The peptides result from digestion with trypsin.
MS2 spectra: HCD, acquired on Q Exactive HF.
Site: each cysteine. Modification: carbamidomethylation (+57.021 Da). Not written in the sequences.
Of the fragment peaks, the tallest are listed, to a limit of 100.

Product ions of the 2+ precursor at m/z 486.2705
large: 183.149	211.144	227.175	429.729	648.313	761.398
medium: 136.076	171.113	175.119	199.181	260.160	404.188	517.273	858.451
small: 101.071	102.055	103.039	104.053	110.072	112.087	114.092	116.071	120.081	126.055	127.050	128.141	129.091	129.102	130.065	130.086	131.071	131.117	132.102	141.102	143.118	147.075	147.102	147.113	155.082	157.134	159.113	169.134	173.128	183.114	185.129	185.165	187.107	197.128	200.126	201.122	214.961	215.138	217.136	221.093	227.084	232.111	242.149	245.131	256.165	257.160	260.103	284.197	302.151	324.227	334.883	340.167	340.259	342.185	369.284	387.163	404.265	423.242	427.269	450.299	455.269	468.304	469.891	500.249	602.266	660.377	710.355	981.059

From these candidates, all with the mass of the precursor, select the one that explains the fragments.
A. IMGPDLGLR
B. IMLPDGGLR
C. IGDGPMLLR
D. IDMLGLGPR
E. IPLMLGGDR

E
Count of matched b and y ions: 5 for A, 6 for B, 4 for C, 3 for D and 10 for E.

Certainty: 99%
Annotated peaks: 104.053 M immonium, 112.087 R-NH3 immonium, 143.118 internal LG-CO, 171.113 internal LG, 175.119 y1, 183.149 a2, 211.144 b2, 217.136 internal LM-CO, 245.131 internal LM, 302.151 internal MLG, 324.227 b3, 342.185 internal PLM, 387.163 y4-NH3, 404.188 y4, 429.729 y8^2, 455.269 b4, 500.249 y5-NH3, 517.273 y5, 648.313 y6, 761.398 y7, 858.451 y8